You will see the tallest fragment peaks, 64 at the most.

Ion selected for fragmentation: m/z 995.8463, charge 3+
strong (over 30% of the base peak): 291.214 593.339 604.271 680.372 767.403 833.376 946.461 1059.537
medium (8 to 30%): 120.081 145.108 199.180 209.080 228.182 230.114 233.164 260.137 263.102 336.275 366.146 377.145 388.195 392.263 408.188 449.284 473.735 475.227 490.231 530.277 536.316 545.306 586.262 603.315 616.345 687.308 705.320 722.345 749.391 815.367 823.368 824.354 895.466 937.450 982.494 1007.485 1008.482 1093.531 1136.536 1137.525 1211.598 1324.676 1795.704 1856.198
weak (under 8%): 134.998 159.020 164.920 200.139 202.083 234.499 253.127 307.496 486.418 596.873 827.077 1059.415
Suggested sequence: (itraq4)-DQSETQLLFDNILLTQSQSSGSGTK(itraq4)
Assignment confidence: 99%
Modified residues: an iTRAQ 4-plex tag on the N-terminus and an iTRAQ 4-plex tag on K25
Calculated mass: 2984.5182 Da
Precursor mass error: -0.4 ppm
Order taken from the database: F9-L13, T15-Q16
Ions assigned: 120.08 Imm-F | 145.11 tag ion | 202.08 int GSG | 230.11 int TQ | 260.14 b1 | 263.10 int FD | 291.21 y1 | 377.15 int FDN | 388.20 b2 | 392.26 y2 | 449.28 y3 | 475.23 b3 | 490.23 int LFDN | 536.32 y4 | 586.26 b4-H2O | 593.34 y5 | 604.27 b4 | 680.37 y6 | 687.31 b5-H2O | 705.32 b5 | 749.39 y7-H2O | 767.40 y7 | 815.37 b6-H2O | 833.38 b6 | 895.47 y8 | 946.46 b7 | 982.49 y9 | 1059.54 b8 | 1093.53 y10-NH3 | 1211.60 y11 | 1324.68 y12

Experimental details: The sample comes from Mus musculus. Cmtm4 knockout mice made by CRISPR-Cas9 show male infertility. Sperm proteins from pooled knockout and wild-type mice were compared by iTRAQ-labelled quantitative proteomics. Experimental condition: material: sperm; itraq mix: Cmtm4 knockout and wild type. The digestion used trypsin. Data acquired on Q Exactive.